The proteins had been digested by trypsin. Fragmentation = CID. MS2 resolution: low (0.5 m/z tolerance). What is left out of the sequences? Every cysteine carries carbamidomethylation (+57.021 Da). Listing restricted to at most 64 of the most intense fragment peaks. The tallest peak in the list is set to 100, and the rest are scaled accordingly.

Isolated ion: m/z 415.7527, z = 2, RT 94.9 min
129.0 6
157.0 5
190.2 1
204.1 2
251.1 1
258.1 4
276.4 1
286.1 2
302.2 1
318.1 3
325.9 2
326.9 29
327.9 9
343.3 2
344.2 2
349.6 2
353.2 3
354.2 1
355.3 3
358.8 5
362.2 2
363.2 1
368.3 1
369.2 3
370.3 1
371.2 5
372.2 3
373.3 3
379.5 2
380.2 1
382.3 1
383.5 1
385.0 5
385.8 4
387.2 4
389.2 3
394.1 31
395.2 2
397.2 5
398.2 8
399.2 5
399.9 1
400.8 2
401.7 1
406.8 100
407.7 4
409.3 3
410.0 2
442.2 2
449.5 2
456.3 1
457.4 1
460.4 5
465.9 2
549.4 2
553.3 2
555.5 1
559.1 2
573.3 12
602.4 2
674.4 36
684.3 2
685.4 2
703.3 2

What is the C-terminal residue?
Residue: lysine (K).

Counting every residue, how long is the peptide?
Residues: 7.

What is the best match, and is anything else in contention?
(carb)-ITLAIEK
ID confidence: 90%

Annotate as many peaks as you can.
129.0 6 unassigned
157.0 5 b(1)
190.2 1 unassigned
204.1 2 unassigned
251.1 1 unassigned
258.1 4 unassigned
276.4 1 unassigned
286.1 2 unassigned
302.2 1 unassigned
318.1 3 unassigned
325.9 2 unassigned
326.9 29 unassigned
327.9 9 unassigned
343.3 2 a(3)
344.2 2 unassigned
349.6 2 unassigned
353.2 3 b(3)-H2O
354.2 1 unassigned
355.3 3 unassigned
358.8 5 unassigned
362.2 2 unassigned
363.2 1 unassigned
368.3 1 unassigned
369.2 3 unassigned
370.3 1 unassigned
371.2 5 unassigned
372.2 3 unassigned
373.3 3 unassigned
379.5 2 unassigned
380.2 1 unassigned
382.3 1 unassigned
383.5 1 unassigned
385.0 5 unassigned
385.8 4 unassigned
387.2 4 unassigned
389.2 3 y(3)
394.1 31 unassigned
395.2 2 unassigned
397.2 5 unassigned
398.2 8 unassigned
399.2 5 unassigned
399.9 1 unassigned
400.8 2 unassigned
401.7 1 unassigned
406.8 100 parent-H2O²⁺
407.7 4 unassigned
409.3 3 unassigned
410.0 2 unassigned
442.2 2 unassigned
449.5 2 unassigned
456.3 1 unassigned
457.4 1 unassigned
460.4 5 y(4)
465.9 2 unassigned
549.4 2 unassigned
553.3 2 unassigned
555.5 1 unassigned
559.1 2 unassigned
573.3 12 y(5)
602.4 2 unassigned
674.4 36 y(6)
684.3 2 b(6)
685.4 2 unassigned
703.3 2 unassigned

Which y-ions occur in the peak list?
y3, y4, y5 and y6.

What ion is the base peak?
The ion at m/z 406.8 is parent-H2O²⁺, corresponding to the whole peptide after loss of water.